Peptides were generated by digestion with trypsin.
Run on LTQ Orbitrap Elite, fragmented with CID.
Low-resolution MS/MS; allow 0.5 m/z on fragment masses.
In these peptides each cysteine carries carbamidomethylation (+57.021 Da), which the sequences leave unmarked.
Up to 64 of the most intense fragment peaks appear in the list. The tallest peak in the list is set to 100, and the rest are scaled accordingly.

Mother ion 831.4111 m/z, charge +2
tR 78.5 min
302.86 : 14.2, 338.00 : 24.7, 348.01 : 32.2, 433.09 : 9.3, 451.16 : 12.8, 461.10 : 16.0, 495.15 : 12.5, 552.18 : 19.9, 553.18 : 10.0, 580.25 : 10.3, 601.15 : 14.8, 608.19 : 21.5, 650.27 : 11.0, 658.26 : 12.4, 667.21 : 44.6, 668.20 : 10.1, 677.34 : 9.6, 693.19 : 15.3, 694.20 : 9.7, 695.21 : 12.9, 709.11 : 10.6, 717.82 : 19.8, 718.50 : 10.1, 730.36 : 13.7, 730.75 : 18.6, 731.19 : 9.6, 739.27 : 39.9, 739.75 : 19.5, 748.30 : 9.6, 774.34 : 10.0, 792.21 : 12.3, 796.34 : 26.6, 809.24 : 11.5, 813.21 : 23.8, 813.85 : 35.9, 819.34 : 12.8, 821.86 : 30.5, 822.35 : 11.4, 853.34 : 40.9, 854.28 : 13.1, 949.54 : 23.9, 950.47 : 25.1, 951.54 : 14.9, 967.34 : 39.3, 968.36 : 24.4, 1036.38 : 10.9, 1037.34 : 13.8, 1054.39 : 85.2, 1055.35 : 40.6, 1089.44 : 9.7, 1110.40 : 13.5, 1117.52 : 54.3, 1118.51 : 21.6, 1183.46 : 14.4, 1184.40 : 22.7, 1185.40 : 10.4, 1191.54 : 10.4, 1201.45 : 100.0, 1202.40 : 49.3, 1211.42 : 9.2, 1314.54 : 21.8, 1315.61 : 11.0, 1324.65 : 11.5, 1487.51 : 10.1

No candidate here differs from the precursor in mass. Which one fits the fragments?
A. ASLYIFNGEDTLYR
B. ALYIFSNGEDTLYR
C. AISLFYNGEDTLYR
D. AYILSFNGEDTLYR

B. The matched b and y ions number 13 for A, 22 for B, 14 for C and 19 for D.

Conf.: very strong, 99%
Labelled peaks: 1201.45 = y10, 1054.39 = y9, 1202.40 = y10 isotope, 667.21 = y5, 853.34 = y7, 1055.35 = y9 isotope, 739.27 = y12^2+, 967.34 = y8, 348.01 = b3, 796.34 = y6, 338.00 = y2, 968.36 = y8 isotope, 1184.40 = y10-17, 1314.54 = y11, 608.19 = b5, 552.18 = y4, 461.10 = b4, 601.15 = y10^2+, 1183.46 = y10-18 or a11, 1037.34 = y9-17, 1110.40 = b10, 854.28 = y7 isotope, 695.21 = b6, 451.16 = y3, 792.21 = b7-17, 809.24 = b7, 1324.65 = b12, 822.35 = prec-18^2+, 1315.61 = y11 isotope, 1036.38 = y9-18, 1185.40 = y10-17 isotope, 580.25 = a5, 1487.51 = b13, 668.20 = y5 isotope, 677.34 = b6-18, 433.09 = a4 or y3-18, 1211.42 = b11